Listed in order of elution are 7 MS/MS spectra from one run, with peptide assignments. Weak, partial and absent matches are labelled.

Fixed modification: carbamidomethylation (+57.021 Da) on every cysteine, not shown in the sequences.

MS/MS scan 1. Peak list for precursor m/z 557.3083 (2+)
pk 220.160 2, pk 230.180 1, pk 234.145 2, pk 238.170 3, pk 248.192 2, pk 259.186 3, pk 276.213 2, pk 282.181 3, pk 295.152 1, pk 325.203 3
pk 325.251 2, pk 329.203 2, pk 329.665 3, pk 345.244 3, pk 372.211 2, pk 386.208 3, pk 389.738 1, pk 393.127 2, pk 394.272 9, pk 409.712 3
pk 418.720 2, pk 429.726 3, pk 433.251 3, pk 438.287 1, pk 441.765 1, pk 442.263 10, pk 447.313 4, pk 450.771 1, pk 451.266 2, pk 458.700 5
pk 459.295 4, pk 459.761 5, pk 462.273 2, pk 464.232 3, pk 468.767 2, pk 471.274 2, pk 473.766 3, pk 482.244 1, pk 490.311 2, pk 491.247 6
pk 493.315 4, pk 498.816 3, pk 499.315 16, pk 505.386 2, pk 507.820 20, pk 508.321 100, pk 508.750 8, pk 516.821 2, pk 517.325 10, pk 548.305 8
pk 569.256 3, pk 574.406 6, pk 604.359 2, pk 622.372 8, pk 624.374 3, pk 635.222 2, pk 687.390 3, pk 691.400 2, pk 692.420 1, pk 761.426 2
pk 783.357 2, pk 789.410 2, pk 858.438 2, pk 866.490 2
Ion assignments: {"238.170": "y2 +SK(+4.03)", "325.203": "y3 +S", "438.287": "y4 +L", "622.372": "y6 +PS", "325.251": "b2 +R(+6.02)R(+6.02)", "295.152": "b4 2+ +S(+79.97)P", "789.410": "b6 +SL", "482.244": "b8 2+ +SS", "220.160": "y2-H2O", "604.359": "y6-H2O", "691.400": "y7-H3PO4", "394.272": "b3-H3PO4", "329.665": "b5-H2O 2+", "386.208": "b6-H2O 2+", "858.438": "b7-H2O", "389.738": "b7-H3PO4 2+", "429.726": "b7-H2O 2+", "433.251": "b8-H3PO4 2+", "761.426": "a6", "508.321": "precursor-H3PO4 2+", "548.305": "precursor-H2O 2+"}
Best hit: R(+6.02)R(+6.02)S(+79.97)PSLSSK(+4.03)
Posterior probability: 99%
Close rivals: n/a
Modifications: a heavy SILAC label on R1, a heavy SILAC label on R2, phosphorylation on S3 and a SILAC label on K9 | Elemental formula: C29[13C]12H73[2H]4N16O17P | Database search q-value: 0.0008 | Species: Homo sapiens | Measured neutral mass: 1112.602 Da | Residues whose order the peaks leave open: none

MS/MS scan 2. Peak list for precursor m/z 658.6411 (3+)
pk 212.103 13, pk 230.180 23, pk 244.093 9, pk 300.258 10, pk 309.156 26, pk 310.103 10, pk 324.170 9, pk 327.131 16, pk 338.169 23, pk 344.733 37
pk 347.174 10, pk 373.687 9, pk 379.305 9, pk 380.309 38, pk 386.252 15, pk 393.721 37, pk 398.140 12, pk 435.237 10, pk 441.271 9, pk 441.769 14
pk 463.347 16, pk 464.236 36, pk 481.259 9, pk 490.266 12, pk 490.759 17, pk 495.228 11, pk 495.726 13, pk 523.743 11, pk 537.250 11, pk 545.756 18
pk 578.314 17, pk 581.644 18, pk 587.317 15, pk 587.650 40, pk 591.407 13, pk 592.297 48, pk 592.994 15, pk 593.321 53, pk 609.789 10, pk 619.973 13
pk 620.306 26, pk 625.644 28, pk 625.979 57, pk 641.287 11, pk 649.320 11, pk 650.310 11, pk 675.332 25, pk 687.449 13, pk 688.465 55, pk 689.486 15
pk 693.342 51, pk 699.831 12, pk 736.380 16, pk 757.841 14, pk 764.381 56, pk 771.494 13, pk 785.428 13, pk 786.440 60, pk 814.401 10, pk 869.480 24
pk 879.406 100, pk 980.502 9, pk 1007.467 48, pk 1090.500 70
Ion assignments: {"380.309": "y3 +PK(+4.03)K(+4.03)", "786.440": "y7", "393.721": "y7 2+", "641.287": "y11 2+", "464.236": "b3 +R(+6.02)WD", "592.297": "b4 +Q", "693.342": "b5 +T", "347.174": "b5 2+", "764.381": "b6 +A", "879.406": "b7 +D", "1007.467": "b8 +Q", "463.347": "y4-H3PO4", "591.407": "y6-H3PO4", "688.465": "y7-H3PO4", "344.733": "y7-H3PO4 2+", "869.480": "y8-H3PO4", "435.237": "y8-H3PO4 2+", "675.332": "b5-H2O", "338.169": "b5-H2O 2+", "373.687": "b6-H2O 2+", "495.228": "b8-H2O 2+", "495.726": "b8-NH3 2+", "1090.500": "b9-H3PO4", "545.756": "b9-H3PO4 2+", "736.380": "a6", "625.979": "precursor-H3PO4 3+", "230.180": "internal-PK(+4.03)", "244.093": "internal-DQ"}
Best hit: R(+6.02)WDQTADQT(+79.97)PGAT(+79.97)PK(+4.03)K(+4.03)
Posterior probability: 99%
Close rivals: n/a
Modifications: a heavy SILAC label on R1, phosphorylation on T9, phosphorylation on T13, a SILAC label on K15 and a SILAC label on K16 | Elemental formula: C71[13C]6H116[2H]8N24O32P2 | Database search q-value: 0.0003 | Species: Homo sapiens | Measured neutral mass: 1972.901 Da | Residues whose order the peaks leave open: R1-D3, P10-T13, P14-K16

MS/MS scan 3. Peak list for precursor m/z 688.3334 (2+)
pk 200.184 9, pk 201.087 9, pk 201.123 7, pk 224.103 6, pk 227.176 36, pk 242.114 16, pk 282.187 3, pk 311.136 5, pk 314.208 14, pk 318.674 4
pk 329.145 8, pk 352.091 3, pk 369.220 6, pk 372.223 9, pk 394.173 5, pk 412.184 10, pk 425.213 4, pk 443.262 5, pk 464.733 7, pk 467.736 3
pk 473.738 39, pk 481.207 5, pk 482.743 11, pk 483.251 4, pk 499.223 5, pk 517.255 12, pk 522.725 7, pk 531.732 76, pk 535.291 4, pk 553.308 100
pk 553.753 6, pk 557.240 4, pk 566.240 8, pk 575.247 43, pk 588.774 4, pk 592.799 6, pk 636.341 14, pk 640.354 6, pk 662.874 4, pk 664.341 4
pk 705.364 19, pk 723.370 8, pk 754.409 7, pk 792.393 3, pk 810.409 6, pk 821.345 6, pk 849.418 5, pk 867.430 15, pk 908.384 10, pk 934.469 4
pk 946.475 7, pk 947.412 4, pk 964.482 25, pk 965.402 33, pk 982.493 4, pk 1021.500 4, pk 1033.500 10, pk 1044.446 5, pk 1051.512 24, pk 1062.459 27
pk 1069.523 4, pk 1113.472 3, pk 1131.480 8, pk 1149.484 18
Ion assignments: {"282.187": "y2 +TR(+6.02)", "369.220": "y3 +S", "553.308": "y5 +PS", "821.345": "y7 +ST(+79.97)", "908.384": "y8 +S", "965.402": "y9 +G", "1062.459": "y10 +P", "531.732": "y10 2+", "1149.484": "y11 +S", "575.247": "y11 2+", "227.176": "b2 +II", "314.208": "b3 +S", "535.291": "y5-H2O", "636.341": "y6-H3PO4", "318.674": "y6-H3PO4 2+", "723.370": "y7-H3PO4", "810.409": "y8-H3PO4", "867.430": "y9-H3PO4", "964.482": "y10-H3PO4", "1044.446": "y10-H2O", "482.743": "y10-H3PO4 2+", "522.725": "y10-H2O 2+", "1051.512": "y11-H3PO4", "1131.480": "y11-H2O", "566.240": "y11-H2O 2+", "201.123": "internal-IS", "224.103": "internal-SPG-H2O", "242.114": "internal-SPG", "329.145": "internal-SPGS"}
Best hit: IISPGSST(+79.97)PSSTR(+6.02)
Posterior probability: 95%
Close rivals: n/a
Modifications: phosphorylation on T8 and a heavy SILAC label on R13 | Elemental formula: C47[13C]6H93N16O24P | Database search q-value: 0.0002 | Species: Homo sapiens | Measured neutral mass: 1374.652 Da | Residues whose order the peaks leave open: S7-T8, P9-S10, T12-R13

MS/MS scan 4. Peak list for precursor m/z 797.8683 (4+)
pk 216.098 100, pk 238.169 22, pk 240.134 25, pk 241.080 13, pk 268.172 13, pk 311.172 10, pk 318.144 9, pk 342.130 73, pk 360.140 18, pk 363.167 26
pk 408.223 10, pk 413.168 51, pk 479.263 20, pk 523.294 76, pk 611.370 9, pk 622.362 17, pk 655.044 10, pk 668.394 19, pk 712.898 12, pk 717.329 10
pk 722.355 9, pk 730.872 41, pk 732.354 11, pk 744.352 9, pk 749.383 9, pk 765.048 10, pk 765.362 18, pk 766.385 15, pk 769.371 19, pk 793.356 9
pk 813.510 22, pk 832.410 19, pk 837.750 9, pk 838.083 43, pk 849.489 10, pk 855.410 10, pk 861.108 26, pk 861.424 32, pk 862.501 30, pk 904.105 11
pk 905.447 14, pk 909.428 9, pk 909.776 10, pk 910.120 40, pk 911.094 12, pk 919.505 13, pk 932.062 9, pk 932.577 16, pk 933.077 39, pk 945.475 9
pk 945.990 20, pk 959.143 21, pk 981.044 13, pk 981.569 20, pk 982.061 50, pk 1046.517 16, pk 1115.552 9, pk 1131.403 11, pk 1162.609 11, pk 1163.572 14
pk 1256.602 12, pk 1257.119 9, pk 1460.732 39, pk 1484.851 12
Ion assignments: {"238.169": "y2 +SK(+4.03)", "611.370": "y5 +PYI", "668.394": "y6 +G", "919.505": "y8 +NH", "1163.572": "y10 +ED", "1460.732": "y13 +PTV", "730.872": "y13 2+", "945.990": "y17 2+", "1046.517": "y19 2+ +SN", "1256.602": "y23 2+", "838.083": "y23 3+", "216.098": "b2 +TN", "363.167": "b3 +F", "722.355": "y13-NH3 2+", "793.356": "precursor-H2O 4+", "318.144": "internal-GPY"}
Best hit: TNFFS(+79.97)PGEHSNPSNK(+4.03)PTVEDNHGPYISK(+4.03)
Posterior probability: 85%
Close rivals: something else [15%]
Modifications: phosphorylation on S5, a SILAC label on K15 and a SILAC label on K28 | Elemental formula: C136H191[2H]8N38O49P | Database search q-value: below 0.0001 | Species: Homo sapiens | Measured neutral mass: 3187.444 Da | Residues whose order the peaks leave open: T1-N2, F4-S5, P6-H9, S10-N11, P12-K15, P16-V18, E19-D20, N21-H22, P24-I26, S27-K28

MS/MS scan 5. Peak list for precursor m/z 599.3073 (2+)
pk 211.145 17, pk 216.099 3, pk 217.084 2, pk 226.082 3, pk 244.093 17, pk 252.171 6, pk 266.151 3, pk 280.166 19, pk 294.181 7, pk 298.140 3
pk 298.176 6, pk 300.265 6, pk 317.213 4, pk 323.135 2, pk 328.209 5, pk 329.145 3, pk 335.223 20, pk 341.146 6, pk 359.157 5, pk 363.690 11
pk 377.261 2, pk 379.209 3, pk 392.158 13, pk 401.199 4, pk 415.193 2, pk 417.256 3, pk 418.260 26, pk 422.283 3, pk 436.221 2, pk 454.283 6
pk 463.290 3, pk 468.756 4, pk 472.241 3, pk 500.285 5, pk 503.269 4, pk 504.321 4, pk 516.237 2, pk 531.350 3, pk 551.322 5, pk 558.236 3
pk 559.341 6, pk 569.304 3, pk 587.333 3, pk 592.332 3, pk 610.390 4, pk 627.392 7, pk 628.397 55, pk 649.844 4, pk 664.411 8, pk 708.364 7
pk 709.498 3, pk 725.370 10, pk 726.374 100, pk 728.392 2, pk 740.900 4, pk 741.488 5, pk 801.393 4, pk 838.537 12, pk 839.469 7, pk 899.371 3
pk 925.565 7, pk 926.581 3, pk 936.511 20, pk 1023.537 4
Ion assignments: {"335.223": "y3 +PSK(+4.03)", "516.237": "y4 +T(+79.97)", "726.374": "y6 +PL", "363.690": "y6 2+", "936.511": "y8 +PI", "468.756": "y8 2+", "1023.537": "y9 +S", "359.157": "b4", "472.241": "b5 +I", "317.213": "y3-H2O", "418.260": "y4-H3PO4", "628.397": "y6-H3PO4", "708.364": "y6-H2O", "741.488": "y7-H3PO4", "838.537": "y8-H3PO4", "925.565": "y9-H3PO4", "463.290": "y9-H3PO4 2+", "503.269": "y9-H2O 2+", "244.093": "b3-H2O", "341.146": "b4-H2O", "211.145": "internal-PI", "280.166": "internal-SPI-H2O", "298.176": "internal-SPI", "392.158": "internal-PLT(+79.97)"}
Best hit: SSSPIPLT(+79.97)PSK(+4.03)
Posterior probability: 85%
Close rivals: SSSPIPLTPS(+79.97)K(+4.03) [10%]
Modifications: phosphorylation on T8 and a SILAC label on K11 | Elemental formula: C49H81[2H]4N12O20P | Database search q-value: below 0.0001 | Species: Homo sapiens | Measured neutral mass: 1196.600 Da | Residues whose order the peaks leave open: P6-L7, P9-K11

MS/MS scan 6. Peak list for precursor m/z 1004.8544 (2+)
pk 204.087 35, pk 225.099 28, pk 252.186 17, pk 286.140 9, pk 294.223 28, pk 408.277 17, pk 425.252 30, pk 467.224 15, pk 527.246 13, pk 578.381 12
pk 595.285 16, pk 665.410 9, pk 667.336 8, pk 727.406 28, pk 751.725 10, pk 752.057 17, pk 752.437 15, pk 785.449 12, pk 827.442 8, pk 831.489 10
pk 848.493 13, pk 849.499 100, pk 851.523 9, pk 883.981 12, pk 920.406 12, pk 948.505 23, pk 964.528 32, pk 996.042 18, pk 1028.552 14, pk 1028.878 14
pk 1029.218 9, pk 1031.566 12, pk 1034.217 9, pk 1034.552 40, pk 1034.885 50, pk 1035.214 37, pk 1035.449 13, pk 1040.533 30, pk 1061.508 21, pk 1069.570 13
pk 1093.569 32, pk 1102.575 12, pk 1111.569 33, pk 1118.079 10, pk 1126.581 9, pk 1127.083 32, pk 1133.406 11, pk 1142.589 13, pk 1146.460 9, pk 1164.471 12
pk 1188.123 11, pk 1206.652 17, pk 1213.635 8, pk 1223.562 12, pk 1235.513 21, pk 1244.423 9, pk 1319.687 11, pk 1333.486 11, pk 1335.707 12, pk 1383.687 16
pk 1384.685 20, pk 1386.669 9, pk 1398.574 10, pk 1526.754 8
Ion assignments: {"294.223": "y2 +IR(+6.02)", "667.336": "y5 +EED", "286.140": "b3 +IGD", "1133.406": "y9-H3PO4", "1333.486": "y11-H3PO4", "1244.423": "b11-H3PO4"}
Best hit: IGDEYAEDS(+79.97)S(+79.97)DEEDIR(+6.02)
Posterior probability: 35%
Close rivals: something else [65%]
Measured neutral mass: 2007.694 Da

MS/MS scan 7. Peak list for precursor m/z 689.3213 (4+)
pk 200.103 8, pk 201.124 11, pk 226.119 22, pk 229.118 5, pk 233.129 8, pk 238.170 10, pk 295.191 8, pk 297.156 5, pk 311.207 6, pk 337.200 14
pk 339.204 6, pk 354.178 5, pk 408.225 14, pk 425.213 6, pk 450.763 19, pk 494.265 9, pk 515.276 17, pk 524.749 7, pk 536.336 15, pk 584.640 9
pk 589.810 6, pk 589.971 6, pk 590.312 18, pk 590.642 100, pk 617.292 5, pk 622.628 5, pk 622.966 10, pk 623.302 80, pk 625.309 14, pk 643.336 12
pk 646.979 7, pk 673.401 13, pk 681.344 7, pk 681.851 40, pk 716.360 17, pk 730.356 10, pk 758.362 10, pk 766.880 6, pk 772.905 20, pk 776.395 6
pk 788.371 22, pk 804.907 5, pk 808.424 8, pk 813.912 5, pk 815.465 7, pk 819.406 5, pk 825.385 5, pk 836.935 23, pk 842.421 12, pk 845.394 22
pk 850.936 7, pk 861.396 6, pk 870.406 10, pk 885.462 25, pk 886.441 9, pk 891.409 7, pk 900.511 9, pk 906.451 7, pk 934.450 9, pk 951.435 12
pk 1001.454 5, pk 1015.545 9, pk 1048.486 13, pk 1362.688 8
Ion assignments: {"238.170": "y2 +SK(+4.03)", "295.191": "y3 +G", "515.276": "y5 +GY", "643.336": "y6 +Q", "758.362": "y7 +D", "845.394": "y8 +S", "229.118": "b2 +DL", "891.409": "b16 2+", "815.465": "b7-H3PO4", "825.385": "b14-H2O 2+", "813.912": "b15-H3PO4 2+", "842.421": "b16-H3PO4 2+", "906.451": "b17-H3PO4 2+", "201.124": "a2"}
Best hit: DLIR(+6.02)LES(+79.97)IDNHSSTGGQSDQGYGSK(+4.03)
Posterior probability: 45%
Close rivals: DLIR(+6.02)LESIDNHSS(+79.97)TGGQSDQGYGSK(+4.03) [20%]; DLIR(+6.02)LESIDNHS(+79.97)STGGQSDQGYGSK(+4.03) [20%]; DLIR(+6.02)LESIDNHSST(+79.97)GGQSDQGYGSK(+4.03) [5%]
Species: Homo sapiens | Measured neutral mass: 2753.256 Da

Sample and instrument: Organism of origin: Homo sapiens. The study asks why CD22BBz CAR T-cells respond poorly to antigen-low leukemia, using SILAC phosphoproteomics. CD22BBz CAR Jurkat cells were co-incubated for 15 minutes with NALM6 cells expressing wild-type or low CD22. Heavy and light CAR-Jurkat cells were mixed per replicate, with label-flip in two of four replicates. Recorded for this sample: strain: Jurkat (CD22BBz CAR clone) co-incubated with NALM6; material: cells; time: 15 min co-incubation; extract: phosphopeptides (TiO2 and Fe-NTA enrichment); fraction: high pH fraction 5. Protein digestion was performed with trypsin. Mass spectrometer: Q Exactive HF-X. Fragmentation method: HCD.